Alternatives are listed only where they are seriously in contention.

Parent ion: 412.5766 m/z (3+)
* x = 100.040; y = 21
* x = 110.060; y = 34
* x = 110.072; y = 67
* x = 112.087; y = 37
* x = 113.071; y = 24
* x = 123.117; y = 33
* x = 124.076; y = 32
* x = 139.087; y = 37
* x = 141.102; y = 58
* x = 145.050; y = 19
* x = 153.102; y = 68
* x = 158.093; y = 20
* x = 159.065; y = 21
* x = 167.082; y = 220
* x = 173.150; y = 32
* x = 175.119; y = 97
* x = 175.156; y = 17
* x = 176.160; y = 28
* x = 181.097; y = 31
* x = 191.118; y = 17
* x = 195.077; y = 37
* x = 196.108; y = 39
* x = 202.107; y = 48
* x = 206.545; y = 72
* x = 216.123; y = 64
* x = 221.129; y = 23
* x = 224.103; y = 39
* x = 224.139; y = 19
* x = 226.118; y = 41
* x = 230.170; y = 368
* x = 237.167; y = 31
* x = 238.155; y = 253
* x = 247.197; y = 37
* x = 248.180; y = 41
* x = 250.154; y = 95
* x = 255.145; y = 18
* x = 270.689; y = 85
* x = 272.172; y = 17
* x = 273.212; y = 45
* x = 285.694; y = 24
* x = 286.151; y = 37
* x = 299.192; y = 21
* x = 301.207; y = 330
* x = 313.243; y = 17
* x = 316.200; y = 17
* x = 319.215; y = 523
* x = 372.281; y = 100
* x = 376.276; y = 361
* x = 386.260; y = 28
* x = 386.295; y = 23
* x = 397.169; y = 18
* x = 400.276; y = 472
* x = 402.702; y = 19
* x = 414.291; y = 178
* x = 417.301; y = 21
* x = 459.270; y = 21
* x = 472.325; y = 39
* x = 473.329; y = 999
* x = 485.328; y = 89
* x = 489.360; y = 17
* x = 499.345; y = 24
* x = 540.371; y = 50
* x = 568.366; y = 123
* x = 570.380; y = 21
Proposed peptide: (+229.16)-AVVS(+79.97)PPK(+229.16)
Chance of being right: 70%
Alternatives: (+229.16)-ALAT(+79.97)PPK(+229.16), 25%
Different peptides fit this precursor.
Neutral mass: 1234.708 Da
Labelled peaks (best match): 473.329 -> y2, 400.276 -> b2, 230.170 -> intact tag, 376.276 -> y1, 301.207 -> b1, 568.366 -> b4-H3PO4, 372.281 -> a2, 273.212 -> a1, 237.167 -> y2²⁺, 499.345 -> b3, 285.694 -> y3²⁺, 570.380 -> y3

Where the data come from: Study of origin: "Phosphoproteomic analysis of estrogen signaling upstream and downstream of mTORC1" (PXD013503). Organism: Homo sapiens. Experimental condition: strain: MCF-7; material: cells; mixed conditions: estrogen; estrogen plus rapamycin. What were the spectra measured on? Q Exactive.